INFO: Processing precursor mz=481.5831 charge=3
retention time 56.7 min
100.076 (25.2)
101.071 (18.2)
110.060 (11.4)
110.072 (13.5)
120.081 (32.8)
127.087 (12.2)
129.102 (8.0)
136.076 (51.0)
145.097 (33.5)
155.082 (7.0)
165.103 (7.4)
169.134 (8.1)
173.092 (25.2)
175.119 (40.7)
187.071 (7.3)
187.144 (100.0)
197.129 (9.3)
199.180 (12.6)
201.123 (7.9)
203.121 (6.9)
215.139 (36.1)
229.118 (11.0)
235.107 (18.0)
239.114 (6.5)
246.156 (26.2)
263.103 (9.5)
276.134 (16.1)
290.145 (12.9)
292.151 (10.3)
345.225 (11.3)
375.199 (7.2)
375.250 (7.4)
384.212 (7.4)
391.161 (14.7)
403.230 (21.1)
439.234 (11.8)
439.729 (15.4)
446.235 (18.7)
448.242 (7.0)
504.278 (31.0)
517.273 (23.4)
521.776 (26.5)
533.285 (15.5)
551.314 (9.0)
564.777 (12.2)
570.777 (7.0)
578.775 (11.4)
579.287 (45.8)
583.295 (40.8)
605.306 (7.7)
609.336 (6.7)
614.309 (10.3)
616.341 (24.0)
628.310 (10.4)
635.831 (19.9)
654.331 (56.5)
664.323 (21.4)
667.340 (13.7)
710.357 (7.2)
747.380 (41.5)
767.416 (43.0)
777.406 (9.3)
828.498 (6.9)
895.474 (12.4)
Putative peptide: ATLDFQLAHAEAR
Est. probability: 0.99
Modified residues: none
Elemental formula: C63H99N19O20
Intensity explained: 61%
Bonds covered: 11 of 12
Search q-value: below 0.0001
Order not fixed by the main ion series: A1-T2
Ions assigned:
175.12,y1 +R
246.16,y2 +A
375.20,y3 +E
446.24,y4 +A
583.30,y5 +H
292.15,y5^2
654.33,y6 +A
767.42,y7 +L
384.21,y7^2
895.47,y8 +Q
448.24,y8^2
521.78,y9^2 +F
579.29,y10^2 +D
635.83,y11^2 +L
173.09,b2 +AT
439.23,y8-H2O^2
439.73,y8-NH3^2
570.78,y10-NH3^2
155.08,b2-H2O
145.10,a2
187.14,int. TL-CO
197.13,int. TL-H2O
201.12,int. LD-CO
215.14,int. TL
229.12,int. LD
235.11,int. DF-CO
263.10,int. DF
276.13,int. FQ
391.16,int. DFQ
101.07,imm. Q
110.07,imm. H
120.08,imm. F

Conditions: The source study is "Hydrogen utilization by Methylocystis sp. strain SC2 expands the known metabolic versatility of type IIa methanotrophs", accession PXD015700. The sample under study is from Methylocystis hydrogenophila. The sample: strain: SC2; material: cells. Digestion: trypsin. Measurements were performed with Q Exactive as the instrument.